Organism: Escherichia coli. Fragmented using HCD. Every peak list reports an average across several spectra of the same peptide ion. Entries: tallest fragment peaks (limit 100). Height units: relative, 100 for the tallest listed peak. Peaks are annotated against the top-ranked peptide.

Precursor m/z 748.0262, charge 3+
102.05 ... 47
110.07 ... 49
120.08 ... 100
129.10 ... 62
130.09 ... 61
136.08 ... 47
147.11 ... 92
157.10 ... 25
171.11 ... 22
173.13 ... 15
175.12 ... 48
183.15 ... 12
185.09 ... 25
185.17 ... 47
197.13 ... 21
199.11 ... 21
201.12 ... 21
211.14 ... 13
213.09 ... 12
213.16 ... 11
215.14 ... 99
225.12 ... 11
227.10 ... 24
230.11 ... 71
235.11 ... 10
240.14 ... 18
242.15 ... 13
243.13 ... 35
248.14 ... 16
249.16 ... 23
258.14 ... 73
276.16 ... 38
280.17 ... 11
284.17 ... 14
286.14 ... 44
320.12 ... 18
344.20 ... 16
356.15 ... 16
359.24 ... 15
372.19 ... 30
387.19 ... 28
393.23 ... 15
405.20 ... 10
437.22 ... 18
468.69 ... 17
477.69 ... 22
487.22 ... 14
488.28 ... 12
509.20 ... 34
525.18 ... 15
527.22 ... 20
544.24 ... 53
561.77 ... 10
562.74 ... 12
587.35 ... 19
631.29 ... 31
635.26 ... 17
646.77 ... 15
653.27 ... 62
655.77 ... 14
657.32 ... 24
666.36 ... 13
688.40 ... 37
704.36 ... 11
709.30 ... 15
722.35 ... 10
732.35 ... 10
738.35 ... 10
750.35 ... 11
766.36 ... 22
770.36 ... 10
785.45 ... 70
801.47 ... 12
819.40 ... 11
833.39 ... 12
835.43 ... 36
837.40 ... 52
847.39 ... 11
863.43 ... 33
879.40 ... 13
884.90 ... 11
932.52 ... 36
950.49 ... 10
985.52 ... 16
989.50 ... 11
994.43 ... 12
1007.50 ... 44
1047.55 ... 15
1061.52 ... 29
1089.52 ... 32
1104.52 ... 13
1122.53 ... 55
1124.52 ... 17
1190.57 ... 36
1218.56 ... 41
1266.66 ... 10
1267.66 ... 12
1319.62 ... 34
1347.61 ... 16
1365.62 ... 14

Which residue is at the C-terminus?
Arginine, written R.

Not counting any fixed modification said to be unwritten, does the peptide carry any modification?
Yes. Modification(s): a potassium ion in place of a proton on D6.

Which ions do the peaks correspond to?
175.12 y1, 359.24 y3, 488.28 y4, 587.35 y5, 688.40 y6, 785.45 y7, 393.23 y7²⁺, 932.52 y8, 1047.55 y9, 243.13 b2, 225.12 b2-H2O, 102.05 a1, 215.14 a2, 240.14 VGT-H2O internal, 242.15 VAA internal, 258.14 VGT internal, 120.08 immonium F

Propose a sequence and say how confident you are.
ELVGTDATEVAADFPTVEALR, carrying a potassium ion in place of a proton (+37.956 Da) at an undetermined site
Chance of being right: 0.99
Lower-ranked matches: none found